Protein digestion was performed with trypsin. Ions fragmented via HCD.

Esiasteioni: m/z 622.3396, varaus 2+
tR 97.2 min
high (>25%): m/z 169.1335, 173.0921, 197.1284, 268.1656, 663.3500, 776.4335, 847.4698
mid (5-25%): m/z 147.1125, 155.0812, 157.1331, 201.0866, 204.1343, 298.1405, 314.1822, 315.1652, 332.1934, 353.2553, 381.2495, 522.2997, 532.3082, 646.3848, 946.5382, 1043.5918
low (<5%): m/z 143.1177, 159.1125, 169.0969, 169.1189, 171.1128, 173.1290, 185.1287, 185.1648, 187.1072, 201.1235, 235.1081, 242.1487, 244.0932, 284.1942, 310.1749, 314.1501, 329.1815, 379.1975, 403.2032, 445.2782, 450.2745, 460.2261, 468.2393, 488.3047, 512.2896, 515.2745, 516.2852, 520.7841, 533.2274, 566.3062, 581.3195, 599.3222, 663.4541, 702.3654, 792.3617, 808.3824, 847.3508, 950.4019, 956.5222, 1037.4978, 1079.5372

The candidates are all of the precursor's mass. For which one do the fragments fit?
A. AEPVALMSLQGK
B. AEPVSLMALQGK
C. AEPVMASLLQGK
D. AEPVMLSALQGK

Answer A: AEPVALMSLQGK.

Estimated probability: 99%
Peak identities:
m/z 143.1177: internal-VA-CO
m/z 147.1125: y_1
m/z 157.1331: internal-AL-CO
m/z 169.1335: internal-PV-CO
m/z 171.1128: internal-VA
m/z 173.0921: a_2
m/z 173.1290: internal-SL-CO
m/z 185.1287: internal-AL
m/z 187.1072: y_2-NH3
m/z 197.1284: internal-PV
m/z 201.0866: b_2
m/z 201.1235: internal-SL
m/z 204.1343: y_2
m/z 242.1487: internal-LQ
m/z 268.1656: internal-PVA
m/z 284.1942: internal-VAL
m/z 298.1405: b_3
m/z 314.1822: y_3-H2O
m/z 315.1652: y_3-NH3
m/z 329.1815: internal-SLQ
m/z 332.1934: y_3
m/z 379.1975: b_4-H2O
m/z 381.2495: internal-PVAL
m/z 403.2032: internal-ALMS
m/z 445.2782: y_4
m/z 460.2261: internal-MSLQ
m/z 512.2896: internal-PVALM
m/z 522.2997: y_10++
m/z 532.3082: y_5
m/z 599.3222: internal-PVALMS
m/z 663.3500: y_6
m/z 776.4335: y_7
m/z 847.4698: y_8
m/z 946.5382: y_9
m/z 1043.5918: y_10